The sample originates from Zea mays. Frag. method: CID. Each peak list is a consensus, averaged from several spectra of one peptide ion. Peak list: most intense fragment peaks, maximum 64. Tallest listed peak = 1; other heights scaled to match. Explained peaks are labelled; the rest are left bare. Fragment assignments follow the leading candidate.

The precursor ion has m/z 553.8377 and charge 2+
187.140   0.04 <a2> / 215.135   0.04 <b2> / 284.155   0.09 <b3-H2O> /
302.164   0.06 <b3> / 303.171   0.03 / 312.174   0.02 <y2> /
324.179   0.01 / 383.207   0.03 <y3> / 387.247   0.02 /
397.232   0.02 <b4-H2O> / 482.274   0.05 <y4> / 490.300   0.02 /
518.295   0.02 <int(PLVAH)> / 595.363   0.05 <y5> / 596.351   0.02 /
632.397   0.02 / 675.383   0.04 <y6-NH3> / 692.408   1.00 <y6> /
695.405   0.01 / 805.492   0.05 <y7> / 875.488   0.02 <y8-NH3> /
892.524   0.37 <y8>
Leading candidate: TISIPLVAHR
Confidence in the match: 0.99
Mods: none | Monoisotopic mass: 1105.6608 Da | Bonds covered: 7 of 9 | Source protein: DNA-directed RNA polymerase subunit beta (rpoB, P16023) | Order not shown by the fragments: T1-I2, H9-R10